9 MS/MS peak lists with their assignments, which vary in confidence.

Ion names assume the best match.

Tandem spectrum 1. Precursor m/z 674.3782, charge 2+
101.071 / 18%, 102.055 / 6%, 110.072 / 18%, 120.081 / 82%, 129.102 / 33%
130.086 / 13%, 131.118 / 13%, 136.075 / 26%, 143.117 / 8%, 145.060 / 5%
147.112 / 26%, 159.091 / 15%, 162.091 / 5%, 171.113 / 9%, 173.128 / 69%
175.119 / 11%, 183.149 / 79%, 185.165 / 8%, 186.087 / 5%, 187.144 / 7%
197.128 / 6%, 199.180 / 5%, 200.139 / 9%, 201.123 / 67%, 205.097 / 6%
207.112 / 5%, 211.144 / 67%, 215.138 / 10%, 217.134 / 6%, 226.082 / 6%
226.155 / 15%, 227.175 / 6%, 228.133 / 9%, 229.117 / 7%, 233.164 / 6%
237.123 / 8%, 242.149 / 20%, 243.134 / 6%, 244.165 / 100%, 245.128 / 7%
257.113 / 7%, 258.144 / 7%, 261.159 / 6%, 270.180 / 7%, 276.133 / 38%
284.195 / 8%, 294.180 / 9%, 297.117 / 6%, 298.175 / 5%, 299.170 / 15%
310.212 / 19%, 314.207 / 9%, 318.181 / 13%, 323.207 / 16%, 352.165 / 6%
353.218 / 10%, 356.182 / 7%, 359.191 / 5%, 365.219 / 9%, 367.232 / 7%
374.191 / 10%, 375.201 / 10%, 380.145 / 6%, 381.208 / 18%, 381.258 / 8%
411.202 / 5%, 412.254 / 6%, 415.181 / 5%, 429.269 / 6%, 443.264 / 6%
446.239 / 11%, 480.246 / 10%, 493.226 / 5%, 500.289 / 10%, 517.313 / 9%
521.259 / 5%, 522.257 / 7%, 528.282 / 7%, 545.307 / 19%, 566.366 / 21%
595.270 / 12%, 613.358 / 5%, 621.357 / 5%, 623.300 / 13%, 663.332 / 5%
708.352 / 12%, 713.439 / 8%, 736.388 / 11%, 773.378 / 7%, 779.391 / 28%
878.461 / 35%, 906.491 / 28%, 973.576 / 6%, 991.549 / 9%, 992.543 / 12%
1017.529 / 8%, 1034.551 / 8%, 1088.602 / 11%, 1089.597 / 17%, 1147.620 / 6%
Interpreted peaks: imm. Q at 101.071; y(1)-H2O at 129.102; y(1)-NH3 at 130.086; imm. Y at 136.075; y(1) at 147.112; a(2) at 173.128; b(2) at 201.123; y(2)-H2O at 226.155; y(2) at 244.165; int(GLL) at 284.195; int(LQG) at 299.170; b(3) at 314.207; y(3) at 359.191; int(TYD) at 380.145; int(LLQG) at 412.254; int(LTYD) at 493.226; y(4) at 522.257; y(5) at 623.300; y(6) at 736.388; y(8) at 906.491; y(9)-NH3 at 1017.529; y(9) at 1034.551
Likeliest peptide: SLLQGLLTYDPK
Assignment confidence: 99%
PTMs: none; Elemental formula: C62H102N14O19; Precursor mass error: -2.0 ppm; Taxon: Drosophila melanogaster

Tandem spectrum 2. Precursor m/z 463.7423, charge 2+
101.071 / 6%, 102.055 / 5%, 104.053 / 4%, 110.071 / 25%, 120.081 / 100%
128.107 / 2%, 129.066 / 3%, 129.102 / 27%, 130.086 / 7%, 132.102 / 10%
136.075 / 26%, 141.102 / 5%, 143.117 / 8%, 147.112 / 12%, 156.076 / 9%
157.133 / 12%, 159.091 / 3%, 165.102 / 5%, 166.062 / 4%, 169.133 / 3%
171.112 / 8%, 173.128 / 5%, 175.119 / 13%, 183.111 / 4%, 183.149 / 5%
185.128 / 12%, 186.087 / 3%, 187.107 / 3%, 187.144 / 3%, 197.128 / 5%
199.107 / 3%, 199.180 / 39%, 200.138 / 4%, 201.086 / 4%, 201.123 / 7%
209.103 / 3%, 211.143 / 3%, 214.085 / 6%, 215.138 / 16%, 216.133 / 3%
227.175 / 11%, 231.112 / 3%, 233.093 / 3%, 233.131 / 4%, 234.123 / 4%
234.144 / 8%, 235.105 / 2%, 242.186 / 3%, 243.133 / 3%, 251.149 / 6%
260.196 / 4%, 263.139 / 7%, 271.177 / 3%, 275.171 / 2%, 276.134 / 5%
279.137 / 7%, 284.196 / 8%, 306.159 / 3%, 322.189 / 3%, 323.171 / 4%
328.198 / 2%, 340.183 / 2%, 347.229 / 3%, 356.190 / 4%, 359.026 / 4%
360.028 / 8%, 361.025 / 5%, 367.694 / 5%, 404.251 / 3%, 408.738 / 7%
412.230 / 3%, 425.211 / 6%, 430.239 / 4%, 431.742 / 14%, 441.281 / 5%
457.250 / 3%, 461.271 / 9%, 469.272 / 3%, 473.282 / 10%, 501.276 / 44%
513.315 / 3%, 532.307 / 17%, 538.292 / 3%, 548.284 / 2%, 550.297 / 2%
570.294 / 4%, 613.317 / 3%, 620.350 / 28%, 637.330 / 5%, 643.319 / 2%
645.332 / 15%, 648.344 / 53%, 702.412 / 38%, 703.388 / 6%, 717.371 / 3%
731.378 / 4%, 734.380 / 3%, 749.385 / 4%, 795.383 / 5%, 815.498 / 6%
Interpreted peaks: imm. M at 104.053; imm. F at 120.081; y(1) at 132.102; y(2)-CH4SO at 215.138; y(2) at 279.137; b(4)-H2O at 412.230; b(4) at 430.239; parent-CH4SO(2+) at 431.742; a(5) at 473.282; b(5) at 501.276; a(6) at 620.350; b(6) at 648.344; b(7)-CH4SO at 731.378; b(7) at 795.383
Likeliest peptide: RATTAFM[Oxidation]L
Assignment confidence: 95%
PTMs: oxidation on M7; Elemental formula: C40H67N11O12S; Precursor mass error: +1.0 ppm; Taxon: Drosophila melanogaster

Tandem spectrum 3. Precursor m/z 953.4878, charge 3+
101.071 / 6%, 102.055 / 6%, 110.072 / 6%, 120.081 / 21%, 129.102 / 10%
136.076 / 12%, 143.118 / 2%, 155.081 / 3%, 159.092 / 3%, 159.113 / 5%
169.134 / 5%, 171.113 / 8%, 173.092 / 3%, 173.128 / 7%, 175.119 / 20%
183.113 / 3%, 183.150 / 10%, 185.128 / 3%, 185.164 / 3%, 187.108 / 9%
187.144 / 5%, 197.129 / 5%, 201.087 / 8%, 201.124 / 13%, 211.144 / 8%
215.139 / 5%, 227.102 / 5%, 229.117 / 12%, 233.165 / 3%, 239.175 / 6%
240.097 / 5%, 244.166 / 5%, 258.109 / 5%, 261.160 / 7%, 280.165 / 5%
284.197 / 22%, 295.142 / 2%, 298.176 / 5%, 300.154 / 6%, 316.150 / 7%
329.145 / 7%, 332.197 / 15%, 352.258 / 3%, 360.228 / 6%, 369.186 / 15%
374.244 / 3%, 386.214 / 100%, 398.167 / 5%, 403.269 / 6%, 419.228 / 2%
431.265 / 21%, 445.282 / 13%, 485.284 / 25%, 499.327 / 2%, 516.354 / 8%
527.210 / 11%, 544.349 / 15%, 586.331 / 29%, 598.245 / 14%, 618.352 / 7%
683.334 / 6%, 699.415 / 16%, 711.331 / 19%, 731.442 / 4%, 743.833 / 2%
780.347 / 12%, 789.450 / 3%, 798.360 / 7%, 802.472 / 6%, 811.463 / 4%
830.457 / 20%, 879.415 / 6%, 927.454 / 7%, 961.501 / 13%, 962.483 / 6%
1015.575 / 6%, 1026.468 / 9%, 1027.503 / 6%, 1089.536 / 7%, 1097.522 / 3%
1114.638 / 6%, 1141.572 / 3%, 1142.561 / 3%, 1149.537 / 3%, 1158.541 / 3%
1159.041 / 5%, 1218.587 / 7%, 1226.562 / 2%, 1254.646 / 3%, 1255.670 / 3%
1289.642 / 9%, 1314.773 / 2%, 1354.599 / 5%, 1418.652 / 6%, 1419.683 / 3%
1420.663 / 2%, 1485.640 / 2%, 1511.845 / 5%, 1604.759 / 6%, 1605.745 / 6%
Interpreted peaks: imm. Q at 101.071; imm. E at 102.055; imm. F at 120.081; a(2) at 143.118; int(SV-CO) at 159.113; int(VP-CO) at 169.134; b(2) at 171.113; int(EA-CO) at 173.092; int(IS-CO) at 173.128; y(1) at 175.119; int(IS-H2O) at 183.113; int(LP-CO) at 183.150; int(AL) at 185.128; int(SV) at 187.108; int(LT-CO) at 187.144; int(VP) at 197.129; int(EA) at 201.087; int(IS) at 201.124; int(LP) at 211.144; int(LT) at 215.139; int(VE) at 229.117; int(LF-CO) at 233.165; int(QE-H2O) at 240.097; int(QE) at 258.109; int(LF) at 261.160; int(TVP-H2O) at 280.165; b(3) at 284.197; int(TVP) at 298.176; int(VEA) at 300.154; int(SVE) at 316.150; int(QEA) at 329.145; int(ALF) at 332.197; y(3)-NH3 at 369.186; int(LFL) at 374.244; y(3) at 386.214; int(PN[Deamidated]GQ) at 398.167; a(4) at 403.269; b(4) at 431.265; int(ALFL) at 445.282; y(4) at 485.284; a(5) at 516.354; int(PN[Deamidated]GQE) at 527.210; b(5) at 544.349; y(5) at 586.331; int(PN[Deamidated]GQEA) at 598.245; y(6) at 699.415; y(7) at 830.457; y(8) at 961.501; b(11) at 1141.572; y(21)-NH3(2+) at 1149.537; y(10) at 1218.587; y(11) at 1289.642; y(14) at 1604.759
Likeliest peptide: VALFLPN[Deamidated]GQEAISVEAEQMMLTVPNR
Assignment confidence: 80%
Close rivals: other (20%)

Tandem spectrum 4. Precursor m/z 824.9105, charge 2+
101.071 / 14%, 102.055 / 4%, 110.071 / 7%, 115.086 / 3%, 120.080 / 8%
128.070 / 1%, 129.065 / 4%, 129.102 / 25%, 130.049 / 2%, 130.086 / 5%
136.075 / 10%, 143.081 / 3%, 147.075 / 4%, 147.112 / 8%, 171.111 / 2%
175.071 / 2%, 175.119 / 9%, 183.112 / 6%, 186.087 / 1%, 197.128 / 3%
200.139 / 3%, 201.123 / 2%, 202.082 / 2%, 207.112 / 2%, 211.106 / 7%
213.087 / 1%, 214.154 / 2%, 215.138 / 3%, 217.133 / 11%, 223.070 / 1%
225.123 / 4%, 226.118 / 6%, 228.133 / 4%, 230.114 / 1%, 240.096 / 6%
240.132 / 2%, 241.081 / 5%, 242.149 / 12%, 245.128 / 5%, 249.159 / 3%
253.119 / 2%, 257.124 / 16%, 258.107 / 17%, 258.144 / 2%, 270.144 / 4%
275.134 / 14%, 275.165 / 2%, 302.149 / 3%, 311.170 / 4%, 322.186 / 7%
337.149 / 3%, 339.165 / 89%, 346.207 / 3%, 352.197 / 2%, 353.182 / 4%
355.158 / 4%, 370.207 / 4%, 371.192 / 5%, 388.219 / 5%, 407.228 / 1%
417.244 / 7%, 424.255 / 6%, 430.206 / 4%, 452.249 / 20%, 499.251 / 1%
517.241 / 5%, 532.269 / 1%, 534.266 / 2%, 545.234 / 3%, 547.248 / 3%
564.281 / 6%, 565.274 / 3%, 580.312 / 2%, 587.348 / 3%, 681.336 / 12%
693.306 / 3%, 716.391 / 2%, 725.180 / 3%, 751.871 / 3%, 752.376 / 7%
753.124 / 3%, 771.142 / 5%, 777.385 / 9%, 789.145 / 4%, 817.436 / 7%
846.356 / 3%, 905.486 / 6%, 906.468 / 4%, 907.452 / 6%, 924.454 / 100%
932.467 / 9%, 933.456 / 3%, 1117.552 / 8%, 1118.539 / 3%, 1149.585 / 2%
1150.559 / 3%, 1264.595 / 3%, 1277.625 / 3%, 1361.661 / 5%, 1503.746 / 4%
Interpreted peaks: imm. Q at 101.071; imm. E at 102.055; imm. F at 120.080; y(1)-H2O at 129.102; y(1)-NH3 at 130.086; a(2) at 147.075; y(1) at 147.112; b(2) at 175.071; y(2)-NH3 at 258.144; b(3)-H2O at 270.144; y(3) at 346.207; y(4) at 417.244; b(5) at 532.269; y(6) at 587.348; y(13)(2+) at 681.336; y(7) at 716.391; y(8) at 817.436; y(9) at 932.467; y(11) at 1117.552; y(13) at 1361.661
Likeliest peptide: SSIPFGQN[Deamidated]TEAVAAQK
Assignment confidence: 90%
PTMs: deamidation on N8; Elemental formula: C71H113N19O26; Precursor mass error: -2.4 ppm

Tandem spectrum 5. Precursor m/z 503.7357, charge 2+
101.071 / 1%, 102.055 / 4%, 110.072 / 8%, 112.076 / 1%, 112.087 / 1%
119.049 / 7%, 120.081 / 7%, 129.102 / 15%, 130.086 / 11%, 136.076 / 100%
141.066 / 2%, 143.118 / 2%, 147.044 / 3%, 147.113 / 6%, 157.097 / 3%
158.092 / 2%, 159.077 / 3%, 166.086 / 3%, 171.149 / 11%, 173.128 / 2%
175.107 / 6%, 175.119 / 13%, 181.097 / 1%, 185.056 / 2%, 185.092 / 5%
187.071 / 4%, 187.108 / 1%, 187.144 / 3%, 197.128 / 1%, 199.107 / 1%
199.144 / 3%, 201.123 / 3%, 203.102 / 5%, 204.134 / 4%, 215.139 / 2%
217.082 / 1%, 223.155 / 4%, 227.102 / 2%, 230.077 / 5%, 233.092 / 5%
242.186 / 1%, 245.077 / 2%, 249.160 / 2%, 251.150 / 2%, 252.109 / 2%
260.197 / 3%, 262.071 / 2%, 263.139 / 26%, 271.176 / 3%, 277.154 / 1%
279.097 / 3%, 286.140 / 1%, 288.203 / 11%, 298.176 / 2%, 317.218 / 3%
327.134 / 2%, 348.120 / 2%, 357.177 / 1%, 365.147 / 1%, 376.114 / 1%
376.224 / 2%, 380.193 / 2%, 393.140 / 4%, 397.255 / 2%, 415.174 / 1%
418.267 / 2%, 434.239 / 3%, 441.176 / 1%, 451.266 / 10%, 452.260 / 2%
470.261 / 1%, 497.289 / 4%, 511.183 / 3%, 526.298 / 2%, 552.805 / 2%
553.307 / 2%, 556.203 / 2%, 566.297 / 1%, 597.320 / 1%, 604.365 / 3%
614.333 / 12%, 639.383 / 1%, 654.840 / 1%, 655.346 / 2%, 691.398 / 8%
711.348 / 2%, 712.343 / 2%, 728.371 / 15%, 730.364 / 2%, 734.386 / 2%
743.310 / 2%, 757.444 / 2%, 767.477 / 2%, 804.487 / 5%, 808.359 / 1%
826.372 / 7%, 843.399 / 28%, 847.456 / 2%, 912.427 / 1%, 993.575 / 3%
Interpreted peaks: imm. R-NH3 at 112.087; imm. Y at 136.076; y(1)-NH3 at 158.092; y(1) at 175.119; int(N[Deamidated]N) at 230.077; int(YL-CO) at 249.160; b(2)-NH3 at 262.071; y(2)-NH3 at 271.176; int(YL) at 277.154; b(2) at 279.097; y(2) at 288.203; int(YY) at 327.134; a(3) at 365.147; b(3)-NH3 at 376.114; b(3) at 393.140; y(3)-NH3 at 434.239; int(NYY) at 441.176; y(3) at 451.266; b(4) at 556.203; y(4) at 614.333; y(5)-NH3 at 711.348; y(5) at 728.371; y(6)-NH3 at 826.372; y(6) at 843.399
Likeliest peptide: YN[Deamidated]NYYLR
Assignment confidence: 99%
PTMs: deamidation on N2; Elemental formula: C47H63N11O14; Precursor mass error: +1.2 ppm; Taxon: Drosophila melanogaster

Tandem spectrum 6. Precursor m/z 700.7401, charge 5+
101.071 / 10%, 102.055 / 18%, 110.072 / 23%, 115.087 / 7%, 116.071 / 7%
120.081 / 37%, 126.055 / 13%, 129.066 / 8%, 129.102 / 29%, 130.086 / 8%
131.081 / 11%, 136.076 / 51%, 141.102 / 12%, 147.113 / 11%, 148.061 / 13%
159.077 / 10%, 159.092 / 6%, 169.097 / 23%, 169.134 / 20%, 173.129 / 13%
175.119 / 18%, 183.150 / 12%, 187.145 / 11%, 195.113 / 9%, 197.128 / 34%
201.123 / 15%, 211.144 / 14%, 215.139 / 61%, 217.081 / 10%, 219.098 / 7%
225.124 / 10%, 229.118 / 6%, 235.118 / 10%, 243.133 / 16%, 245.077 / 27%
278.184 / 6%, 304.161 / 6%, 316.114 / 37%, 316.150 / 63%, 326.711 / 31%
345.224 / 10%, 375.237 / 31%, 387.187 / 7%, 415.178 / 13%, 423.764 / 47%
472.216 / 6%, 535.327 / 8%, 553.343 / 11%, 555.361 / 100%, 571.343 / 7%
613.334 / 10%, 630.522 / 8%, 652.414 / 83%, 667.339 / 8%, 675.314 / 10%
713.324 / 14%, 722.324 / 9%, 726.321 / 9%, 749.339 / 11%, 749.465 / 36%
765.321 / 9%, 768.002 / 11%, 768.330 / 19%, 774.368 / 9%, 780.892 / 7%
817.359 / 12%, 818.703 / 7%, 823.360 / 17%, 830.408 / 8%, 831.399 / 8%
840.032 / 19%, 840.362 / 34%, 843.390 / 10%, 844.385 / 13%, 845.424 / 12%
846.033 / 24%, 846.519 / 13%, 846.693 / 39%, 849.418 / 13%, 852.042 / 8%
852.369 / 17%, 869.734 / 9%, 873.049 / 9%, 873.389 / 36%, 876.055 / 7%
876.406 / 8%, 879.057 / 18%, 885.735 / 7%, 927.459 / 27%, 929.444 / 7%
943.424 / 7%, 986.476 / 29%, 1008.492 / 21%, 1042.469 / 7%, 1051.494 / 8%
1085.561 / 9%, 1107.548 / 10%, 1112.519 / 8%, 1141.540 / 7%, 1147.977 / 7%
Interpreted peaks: a(1) at 102.055; imm. H at 110.072; imm. F at 120.081; imm. Y at 136.076; y(1) at 175.119; a(2) at 215.139; b(2)-H2O at 225.124; b(2) at 243.133; y(5)(2+) at 278.184; y(6)(2+) at 326.711; y(3) at 345.224; y(7)(2+) at 375.237; int(EEK) at 387.187; y(8)(2+) at 423.764; y(5) at 555.361; y(6) at 652.414; y(7) at 749.465; y(8) at 846.519; b(21)(3+) at 852.042; b(21)(3+) isotope at 852.369
Likeliest peptide: EIDDEDEEKYRPPPAHHNM[Oxidation]FSVPPPPILGR with an M+1 precursor
Assignment confidence: 65%
Close rivals: EIDDEDEEKYRPPPAHHN[Deamidated]M[Oxidation]FSVPPPPILGR (10%); other (25%)
Either deamidation, or the instrument picked a heavier isotope.

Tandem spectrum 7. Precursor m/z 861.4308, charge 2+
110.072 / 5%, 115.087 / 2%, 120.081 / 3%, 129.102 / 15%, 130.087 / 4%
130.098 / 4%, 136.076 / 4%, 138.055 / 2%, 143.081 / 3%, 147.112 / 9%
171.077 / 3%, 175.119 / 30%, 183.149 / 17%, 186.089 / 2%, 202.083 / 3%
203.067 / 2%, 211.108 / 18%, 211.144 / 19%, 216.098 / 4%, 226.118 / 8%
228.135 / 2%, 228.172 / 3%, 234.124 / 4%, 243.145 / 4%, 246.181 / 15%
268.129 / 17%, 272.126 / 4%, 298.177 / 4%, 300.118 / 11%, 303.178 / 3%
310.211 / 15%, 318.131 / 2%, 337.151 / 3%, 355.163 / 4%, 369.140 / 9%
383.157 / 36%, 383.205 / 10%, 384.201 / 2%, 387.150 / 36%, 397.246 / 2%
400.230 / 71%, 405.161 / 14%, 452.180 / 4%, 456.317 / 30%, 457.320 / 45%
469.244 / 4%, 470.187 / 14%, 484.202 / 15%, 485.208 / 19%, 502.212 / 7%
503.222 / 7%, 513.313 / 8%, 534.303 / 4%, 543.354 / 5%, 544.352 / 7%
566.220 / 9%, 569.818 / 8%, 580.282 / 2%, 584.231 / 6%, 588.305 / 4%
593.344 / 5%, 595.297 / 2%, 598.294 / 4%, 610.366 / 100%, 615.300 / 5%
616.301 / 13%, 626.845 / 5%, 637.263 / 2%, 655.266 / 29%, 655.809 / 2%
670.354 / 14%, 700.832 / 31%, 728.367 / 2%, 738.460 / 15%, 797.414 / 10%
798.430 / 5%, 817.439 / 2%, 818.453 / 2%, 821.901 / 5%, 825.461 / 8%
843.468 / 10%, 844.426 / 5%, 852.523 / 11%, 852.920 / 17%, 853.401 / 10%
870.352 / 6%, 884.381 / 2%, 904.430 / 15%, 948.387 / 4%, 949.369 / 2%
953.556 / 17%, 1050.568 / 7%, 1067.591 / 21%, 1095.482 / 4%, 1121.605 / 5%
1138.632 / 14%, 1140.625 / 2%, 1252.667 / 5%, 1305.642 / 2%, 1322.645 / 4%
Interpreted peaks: y(1) at 175.119; int(PL-CO) at 183.149; int(NA) at 186.089; int(SN) at 202.083; int(DS) at 203.067; b(2) at 211.108; int(PL) at 211.144; int(NT) at 216.098; int(PQ) at 226.118; int(NK) at 243.145; b(3) at 268.129; y(2) at 303.178; a(4) at 355.163; b(4) at 383.157; y(3)-NH3 at 383.205; y(3) at 400.230; b(5)-H2O at 452.180; b(5) at 470.187; y(4) at 513.313; y(9)(2+) at 534.303; b(6)-H2O at 566.220; y(10)(2+) at 569.818; b(6) at 584.231; y(5)-NH3 at 593.344; y(5) at 610.366; y(11)(2+) at 626.845; b(7)-H2O at 637.263; b(7) at 655.266; y(12)(2+) at 670.354; y(6) at 738.460; parent-NH3(2+) at 852.920; b(9) at 870.352; y(8) at 953.556; y(9)-NH3 at 1050.568; y(9) at 1067.591; y(10)-NH3 at 1121.605; y(10) at 1138.632; y(11) at 1252.667; b(13) at 1322.645
Likeliest peptide: LN[Ammonia-loss]GDSNANTNKPLPQR
Assignment confidence: 70%
Close rivals: other (30%)

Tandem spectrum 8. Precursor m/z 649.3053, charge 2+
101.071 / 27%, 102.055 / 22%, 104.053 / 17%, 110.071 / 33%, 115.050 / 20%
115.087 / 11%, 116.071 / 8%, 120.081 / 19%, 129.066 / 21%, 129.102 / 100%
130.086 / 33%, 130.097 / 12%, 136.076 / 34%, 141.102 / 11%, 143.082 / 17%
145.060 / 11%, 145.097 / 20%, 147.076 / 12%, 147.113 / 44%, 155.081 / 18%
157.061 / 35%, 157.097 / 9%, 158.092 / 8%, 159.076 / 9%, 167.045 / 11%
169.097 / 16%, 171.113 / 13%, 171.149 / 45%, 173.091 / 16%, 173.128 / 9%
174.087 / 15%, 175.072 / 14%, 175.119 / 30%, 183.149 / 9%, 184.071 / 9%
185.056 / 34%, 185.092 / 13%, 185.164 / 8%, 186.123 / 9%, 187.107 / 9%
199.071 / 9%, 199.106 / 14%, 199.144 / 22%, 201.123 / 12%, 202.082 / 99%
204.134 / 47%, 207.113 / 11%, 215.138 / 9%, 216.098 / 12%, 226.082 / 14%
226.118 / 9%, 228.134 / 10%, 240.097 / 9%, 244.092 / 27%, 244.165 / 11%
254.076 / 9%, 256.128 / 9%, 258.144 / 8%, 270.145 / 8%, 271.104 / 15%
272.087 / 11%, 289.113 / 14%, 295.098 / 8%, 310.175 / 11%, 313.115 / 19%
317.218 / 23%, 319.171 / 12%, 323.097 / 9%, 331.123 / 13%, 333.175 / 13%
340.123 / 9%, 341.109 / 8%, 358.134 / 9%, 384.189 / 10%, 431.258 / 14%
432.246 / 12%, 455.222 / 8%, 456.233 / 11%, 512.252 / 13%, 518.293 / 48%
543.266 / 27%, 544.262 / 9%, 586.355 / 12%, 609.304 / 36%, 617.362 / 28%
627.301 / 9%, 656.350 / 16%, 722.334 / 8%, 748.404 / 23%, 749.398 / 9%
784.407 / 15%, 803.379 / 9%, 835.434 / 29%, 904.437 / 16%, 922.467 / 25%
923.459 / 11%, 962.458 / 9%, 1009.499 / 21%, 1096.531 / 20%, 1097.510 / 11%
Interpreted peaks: imm. M at 104.053; y(1)-H2O at 129.102; y(1)-NH3 at 130.086; y(1) at 147.113; a(2) at 174.087; b(2)-H2O at 184.071; b(2)-NH3 at 185.056; y(2)-H2O at 186.123; y(2)-NH3 at 187.107; b(2) at 202.082; y(2) at 204.134; b(3)-H2O at 271.104; b(3)-NH3 at 272.087; b(3) at 289.113; y(3) at 317.218; b(4)-H2O at 358.134; y(4) at 431.258; y(5) at 518.293; y(6) at 617.362; y(7) at 748.404; y(8) at 835.434; y(9) at 922.467; y(10) at 1009.499; y(11) at 1096.531
Likeliest peptide: SNSSSSMVSNIGK
Assignment confidence: 99%
PTMs: none; Elemental formula: C50H88N16O22S; Precursor mass error: -1.5 ppm; Taxon: Drosophila melanogaster

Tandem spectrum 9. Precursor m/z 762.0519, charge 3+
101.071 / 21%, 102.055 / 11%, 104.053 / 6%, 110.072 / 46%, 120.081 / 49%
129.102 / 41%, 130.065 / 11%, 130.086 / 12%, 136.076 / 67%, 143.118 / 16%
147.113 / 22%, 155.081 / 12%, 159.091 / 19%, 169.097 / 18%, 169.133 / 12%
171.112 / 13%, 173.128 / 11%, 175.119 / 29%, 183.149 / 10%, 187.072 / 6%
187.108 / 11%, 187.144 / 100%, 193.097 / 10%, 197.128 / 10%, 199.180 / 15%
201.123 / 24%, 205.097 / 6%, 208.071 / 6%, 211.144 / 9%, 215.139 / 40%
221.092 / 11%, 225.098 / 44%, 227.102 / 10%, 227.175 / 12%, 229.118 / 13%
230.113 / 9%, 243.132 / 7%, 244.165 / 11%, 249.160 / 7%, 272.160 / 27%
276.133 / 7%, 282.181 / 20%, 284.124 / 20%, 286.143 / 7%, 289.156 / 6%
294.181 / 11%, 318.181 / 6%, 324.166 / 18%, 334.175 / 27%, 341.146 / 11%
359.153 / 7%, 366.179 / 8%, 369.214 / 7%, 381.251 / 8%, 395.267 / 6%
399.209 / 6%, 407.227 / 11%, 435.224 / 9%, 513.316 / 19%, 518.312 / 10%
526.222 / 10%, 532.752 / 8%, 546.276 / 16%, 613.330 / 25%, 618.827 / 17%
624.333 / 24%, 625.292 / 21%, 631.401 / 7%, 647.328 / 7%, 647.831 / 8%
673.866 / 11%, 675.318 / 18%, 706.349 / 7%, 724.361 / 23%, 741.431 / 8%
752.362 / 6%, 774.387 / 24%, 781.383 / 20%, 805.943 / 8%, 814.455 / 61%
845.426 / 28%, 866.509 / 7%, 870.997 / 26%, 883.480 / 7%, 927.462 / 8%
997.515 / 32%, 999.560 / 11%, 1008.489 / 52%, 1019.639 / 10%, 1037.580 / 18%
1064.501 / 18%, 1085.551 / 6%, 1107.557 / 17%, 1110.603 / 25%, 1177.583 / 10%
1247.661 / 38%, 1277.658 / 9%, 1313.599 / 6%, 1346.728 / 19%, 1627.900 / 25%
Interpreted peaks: imm. E at 102.055; imm. H at 110.072; imm. F at 120.081; imm. Y at 136.076; y(1) at 175.119; b(2) at 225.098; int(GPE) at 284.124; b(3) at 324.166; int(VYA) at 334.175; int(GPEG) at 341.146; y(3) at 399.209; b(5) at 526.222; b(11)(2+) at 532.752; y(4) at 546.276; b(6) at 625.292; y(5) at 675.318; b(7)-H2O at 706.349; b(7) at 724.361; y(6) at 774.387; b(8) at 781.383; y(7) at 845.426; y(8) at 1008.489; b(11) at 1064.501; y(9) at 1107.557; b(12) at 1177.583; y(11) at 1277.658
Likeliest peptide: SHVSDVVGPEGLVYAVEFSHR
Assignment confidence: 99%
PTMs: none; Elemental formula: C102H154N28O32; Precursor mass error: +2.4 ppm; Taxon: Drosophila melanogaster

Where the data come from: The analysed material came from Drosophila melanogaster. Proteins were proteolysed with trypsin. Recorded with HCD fragmentation (instrument: Q Exactive).